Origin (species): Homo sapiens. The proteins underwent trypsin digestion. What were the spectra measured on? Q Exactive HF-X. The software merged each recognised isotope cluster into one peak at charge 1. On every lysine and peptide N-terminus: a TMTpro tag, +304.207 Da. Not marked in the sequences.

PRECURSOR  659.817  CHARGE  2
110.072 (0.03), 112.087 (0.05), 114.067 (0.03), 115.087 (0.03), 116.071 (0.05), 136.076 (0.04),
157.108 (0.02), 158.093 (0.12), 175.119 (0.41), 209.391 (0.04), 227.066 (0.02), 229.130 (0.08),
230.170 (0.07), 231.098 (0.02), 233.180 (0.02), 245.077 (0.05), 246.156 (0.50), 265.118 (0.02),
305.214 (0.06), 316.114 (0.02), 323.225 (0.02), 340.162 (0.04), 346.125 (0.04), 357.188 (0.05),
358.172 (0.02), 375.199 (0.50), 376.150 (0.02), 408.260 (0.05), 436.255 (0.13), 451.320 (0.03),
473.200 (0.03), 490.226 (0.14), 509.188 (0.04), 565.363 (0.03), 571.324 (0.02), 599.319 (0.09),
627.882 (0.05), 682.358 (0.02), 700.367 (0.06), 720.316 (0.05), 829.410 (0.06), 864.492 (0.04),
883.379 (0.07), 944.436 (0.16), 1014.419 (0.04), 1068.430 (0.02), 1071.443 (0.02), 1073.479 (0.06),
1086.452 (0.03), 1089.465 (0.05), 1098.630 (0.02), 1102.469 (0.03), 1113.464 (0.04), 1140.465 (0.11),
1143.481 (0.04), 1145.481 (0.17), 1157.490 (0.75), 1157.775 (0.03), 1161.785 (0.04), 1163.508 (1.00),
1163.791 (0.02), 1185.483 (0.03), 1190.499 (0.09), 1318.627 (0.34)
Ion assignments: 175.119 [y1] | 246.156 [y2] | 375.199 [y3] | 490.226 [y4] | 720.316 [y6] | 883.379 [y7] | 436.255 [b1] | 599.319 [b2] | 700.367 [b3] | 829.410 [b4] | 944.436 [b5] | 1073.479 [b6] | 157.108 [y1-18] | 158.093 [y1-17] | 229.130 [y2-17] | 357.188 [y3-18] | 358.172 [y3-17] | 473.200 [y4-17] | 682.358 [b3-18] | 408.260 [a1] | 571.324 [a2] | 1318.627 [parent] | 227.066 [int. ED-18] | 231.098 [int. TE] | 245.077 [int. ED] | 265.118 [int. YT] | 316.114 [int. DEA] | 346.125 [int. TED] | 509.188 [int. YTED] | 112.087 [imm(R-17)] | 136.076 [imm(Y)] | 305.214 [tag ion]
Potential peptides:
1) MYTEDEAR - 99%
Modified residues: only the fixed ones; Chemical formula: C49[13C]7H88N12[15N]2O20S; Share of listed intensity explained: 52%; Bond coverage: 7 of 7; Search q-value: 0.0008; Source protein: Acylphosphatase-2 (ACYP2, P14621); Protein positions: 25-32